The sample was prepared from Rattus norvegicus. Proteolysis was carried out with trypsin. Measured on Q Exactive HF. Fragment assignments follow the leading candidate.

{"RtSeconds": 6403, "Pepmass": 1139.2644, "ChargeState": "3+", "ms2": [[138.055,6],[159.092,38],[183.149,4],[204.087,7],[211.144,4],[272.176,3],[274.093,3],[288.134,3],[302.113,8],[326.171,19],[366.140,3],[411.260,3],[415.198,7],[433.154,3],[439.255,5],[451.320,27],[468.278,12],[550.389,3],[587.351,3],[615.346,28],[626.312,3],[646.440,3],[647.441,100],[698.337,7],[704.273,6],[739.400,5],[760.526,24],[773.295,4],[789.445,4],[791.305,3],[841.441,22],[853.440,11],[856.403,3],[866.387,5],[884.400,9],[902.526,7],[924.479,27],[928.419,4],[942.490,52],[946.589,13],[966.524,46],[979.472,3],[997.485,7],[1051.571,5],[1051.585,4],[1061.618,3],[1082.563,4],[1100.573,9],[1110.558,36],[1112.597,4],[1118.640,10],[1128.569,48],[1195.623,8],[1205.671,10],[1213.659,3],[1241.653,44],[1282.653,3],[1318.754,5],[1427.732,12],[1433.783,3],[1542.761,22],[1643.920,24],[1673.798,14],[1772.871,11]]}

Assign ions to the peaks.
451.32 (y1) | 550.39 (y2) | 647.44 (y3) | 760.53 (y4) | 946.59 (y6) | 1061.62 (y7) | 1118.64 (y8) | 1205.67 (y9) | 1318.75 (y10) | 1433.78 (y11) | 1643.92 (y13) | 468.28 (b1) | 615.35 (b2) | 841.44 (b4) | 942.49 (b5) | 1128.57 (b6) | 1241.65 (b7) | 1427.73 (b8) | 1542.76 (b9) | 1673.80 (b10) | 1772.87 (b11) | 924.48 (b5-H2O) | 1110.56 (b6-H2O) | 587.35 (a2) | 1100.57 (a6) | 1213.66 (a7) | 183.15 (int PL-CO) | 211.14 (int PL) | 288.13 (int TW) | 302.11 (int WD) | 326.17 (int PLD) | 415.20 (int IWD) | 433.15 (int WDM) | 439.26 (int PLDL) | 159.09 (W immonium)

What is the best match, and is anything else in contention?
(tmtpro)-YFPETWIWDMVPLDLSGDGELPVK(tmtpro) [secure, 99%]

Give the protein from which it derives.
Alpha-1-macroglobulin (A1m, Q63041), residues 748 to 771; it is shared, with other genes numbering 1.

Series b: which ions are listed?
b1, b2, b4, b5, b6, b7, b8, b9, b10 and b11.